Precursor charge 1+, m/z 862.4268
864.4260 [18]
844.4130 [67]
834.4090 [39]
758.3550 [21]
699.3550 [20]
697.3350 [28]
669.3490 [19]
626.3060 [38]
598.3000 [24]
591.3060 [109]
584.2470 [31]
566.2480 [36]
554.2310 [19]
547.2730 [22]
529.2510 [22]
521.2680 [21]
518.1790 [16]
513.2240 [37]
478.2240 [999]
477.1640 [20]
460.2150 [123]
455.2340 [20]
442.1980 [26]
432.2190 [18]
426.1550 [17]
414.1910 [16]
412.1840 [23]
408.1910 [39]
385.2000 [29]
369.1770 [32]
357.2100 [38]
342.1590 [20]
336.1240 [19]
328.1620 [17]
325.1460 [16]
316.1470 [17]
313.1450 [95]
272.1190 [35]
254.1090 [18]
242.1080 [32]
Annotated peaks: 478.22 [y5], 591.31 [y6 +L], 272.12 [b3 +EAA], 385.20 [b4 +L], 626.31 [b7 +PGS], 697.34 [b8 +A], 460.22 [y5-H2O], 521.27 [b6-H2O], 357.21 [a4], 669.35 [a8], 844.41 [precursor-H2O], 242.11 [int(PGS)], 313.15 [int(PGSA)]
Proposed sequence: EAALPGSAF
Reliability: 0.99
Could also be: none
Modified residues: none
Precursor mass error: -4.3 ppm
Intensity explained: 72%
Bonds covered: 4 of 8
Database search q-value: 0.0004
Source protein: Protein sidekick-1 (SDK1, Q7Z5N4)
Measured neutral mass: 861.420 Da

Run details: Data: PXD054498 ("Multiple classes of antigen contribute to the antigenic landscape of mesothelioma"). Sample: Homo sapiens. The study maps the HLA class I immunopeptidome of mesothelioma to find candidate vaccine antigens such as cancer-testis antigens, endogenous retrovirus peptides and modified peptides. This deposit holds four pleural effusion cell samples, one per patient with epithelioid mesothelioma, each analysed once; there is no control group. Sample conditions: material: pleural effusion cells; clinical group: epithelioid malignant pleural mesothelioma; extract: HLA class I peptides (W6/32 immunoprecipitation). The spectra come from peptides that were not subjected to protease digestion. Mass spectrometer used: Bruker Daltonics timsTOF series.